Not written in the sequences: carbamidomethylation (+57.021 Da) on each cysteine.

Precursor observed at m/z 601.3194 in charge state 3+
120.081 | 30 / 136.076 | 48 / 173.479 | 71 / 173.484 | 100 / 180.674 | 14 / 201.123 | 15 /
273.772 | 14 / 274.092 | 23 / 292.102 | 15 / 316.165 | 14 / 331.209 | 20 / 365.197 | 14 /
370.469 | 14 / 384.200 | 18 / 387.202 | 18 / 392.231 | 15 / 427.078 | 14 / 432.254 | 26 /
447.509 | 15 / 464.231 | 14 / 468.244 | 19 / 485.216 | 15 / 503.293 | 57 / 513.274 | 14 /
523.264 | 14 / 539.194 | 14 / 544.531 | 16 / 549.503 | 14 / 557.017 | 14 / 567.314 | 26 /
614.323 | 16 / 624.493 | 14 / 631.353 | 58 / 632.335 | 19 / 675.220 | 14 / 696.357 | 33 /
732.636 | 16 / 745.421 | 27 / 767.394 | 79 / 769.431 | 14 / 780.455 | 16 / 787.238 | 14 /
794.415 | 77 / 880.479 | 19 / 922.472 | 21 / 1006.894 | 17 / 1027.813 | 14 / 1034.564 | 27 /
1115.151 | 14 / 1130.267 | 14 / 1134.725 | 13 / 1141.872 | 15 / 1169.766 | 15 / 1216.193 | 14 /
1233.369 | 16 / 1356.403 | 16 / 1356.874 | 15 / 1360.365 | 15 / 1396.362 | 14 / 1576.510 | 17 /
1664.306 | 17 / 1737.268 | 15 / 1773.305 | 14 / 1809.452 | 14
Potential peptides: {"PLEGAVEALQYQATVGR": "99%"}
Molecular formula: C79H128N22O26 | Mass error: -0.4 ppm | Matched intensity: 35% | Bonds covered: 10 of 16 | Protein match: Enoyl reductase (ER) domain-containing protein (CHLRE_11g476550v5, A8J6Y3) | Protein positions: 323-339 | Measured neutral mass: 1800.936 Da
Peak annotations: 136.08 immonium Y; 331.21 y3; 432.25 y4; 468.24 b5; 503.29 y5; 567.31 b6; 614.32 y6-NH3; 631.35 y6; 696.36 b7; 767.39 b8; 794.42 y7; 880.48 b9; 922.47 y8

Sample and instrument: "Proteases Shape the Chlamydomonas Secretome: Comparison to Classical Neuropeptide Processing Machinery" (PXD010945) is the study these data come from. Taxon: Chlamydomonas reinhardtii. The sample: material: soluble secretome of mating gametes; extract: SDS-PAGE gel slice, tryptic digest. Peptides were generated by digestion with trypsin. Fragmentation was carried out by HCD, with Orbitrap Fusion as the instrument.